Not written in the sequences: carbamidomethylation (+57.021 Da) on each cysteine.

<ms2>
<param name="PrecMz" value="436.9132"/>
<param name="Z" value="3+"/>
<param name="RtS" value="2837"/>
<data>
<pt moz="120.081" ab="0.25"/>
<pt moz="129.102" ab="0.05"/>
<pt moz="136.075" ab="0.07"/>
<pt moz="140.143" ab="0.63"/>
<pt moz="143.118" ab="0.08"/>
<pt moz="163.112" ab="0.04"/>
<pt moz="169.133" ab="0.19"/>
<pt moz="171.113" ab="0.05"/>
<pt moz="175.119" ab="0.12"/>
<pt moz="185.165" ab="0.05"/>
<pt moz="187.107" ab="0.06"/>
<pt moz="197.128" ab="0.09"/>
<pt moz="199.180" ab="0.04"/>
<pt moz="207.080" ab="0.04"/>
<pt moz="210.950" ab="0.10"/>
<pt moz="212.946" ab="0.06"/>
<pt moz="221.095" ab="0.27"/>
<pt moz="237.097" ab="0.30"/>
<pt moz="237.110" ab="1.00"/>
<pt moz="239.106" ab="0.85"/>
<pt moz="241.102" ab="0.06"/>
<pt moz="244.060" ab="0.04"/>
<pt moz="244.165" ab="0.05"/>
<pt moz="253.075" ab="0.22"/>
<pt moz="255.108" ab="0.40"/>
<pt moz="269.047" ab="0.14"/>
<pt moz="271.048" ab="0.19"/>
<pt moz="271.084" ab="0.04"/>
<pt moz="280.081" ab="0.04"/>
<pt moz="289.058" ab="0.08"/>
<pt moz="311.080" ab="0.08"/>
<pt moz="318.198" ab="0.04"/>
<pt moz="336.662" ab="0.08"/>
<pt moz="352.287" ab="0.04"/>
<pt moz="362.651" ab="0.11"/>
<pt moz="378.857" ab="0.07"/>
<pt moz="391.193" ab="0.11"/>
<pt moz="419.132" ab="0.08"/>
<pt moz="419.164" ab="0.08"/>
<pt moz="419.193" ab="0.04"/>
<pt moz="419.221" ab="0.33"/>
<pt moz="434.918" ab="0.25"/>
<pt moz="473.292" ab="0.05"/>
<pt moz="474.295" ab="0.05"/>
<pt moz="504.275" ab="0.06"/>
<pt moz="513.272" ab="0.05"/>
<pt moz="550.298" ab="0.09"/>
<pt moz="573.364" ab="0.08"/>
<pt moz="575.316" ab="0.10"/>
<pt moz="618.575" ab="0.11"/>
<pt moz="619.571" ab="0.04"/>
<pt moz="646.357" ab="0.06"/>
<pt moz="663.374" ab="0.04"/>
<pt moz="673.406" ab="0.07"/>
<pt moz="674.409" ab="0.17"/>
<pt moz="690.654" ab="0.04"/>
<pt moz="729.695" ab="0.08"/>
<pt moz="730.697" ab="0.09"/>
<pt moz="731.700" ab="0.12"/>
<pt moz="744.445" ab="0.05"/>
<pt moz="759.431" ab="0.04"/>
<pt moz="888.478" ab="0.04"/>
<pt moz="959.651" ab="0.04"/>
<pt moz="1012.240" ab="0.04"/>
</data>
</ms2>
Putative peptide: IGIHELAAISER (confidence 90%)
PTMs: none
Protein match: Histidine ammonia-lyase (HAL, P42357)
Residues: 458-469
Neutral mass: 1307.718 Da
Cleavage: one end was not made by the enzyme
Order not shown by the fragments: I1-G2, S10-E11
Peaks accounted for:
- a2, 143.118
- b2, 171.113
- y1, 175.119
- y3, 391.193
- y4, 504.275
- y9++, 513.272
- b5, 550.298
- y5, 575.316
- y6, 646.357
- y7, 759.431
- y8, 888.478

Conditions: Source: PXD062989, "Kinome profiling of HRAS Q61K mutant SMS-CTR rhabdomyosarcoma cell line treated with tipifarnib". In terms of species, the sample is from Homo sapiens. Sample details: strain: SMS-CTR; material: rhabdomyosarcoma cell line; genotype: HRAS Q61K mutant; extract: multiplexed kinase inhibitor bead enrichment. Proteins were subjected to digestion with trypsin. The instrument in this experiment was Q Exactive HF; ions were fragmented by HCD.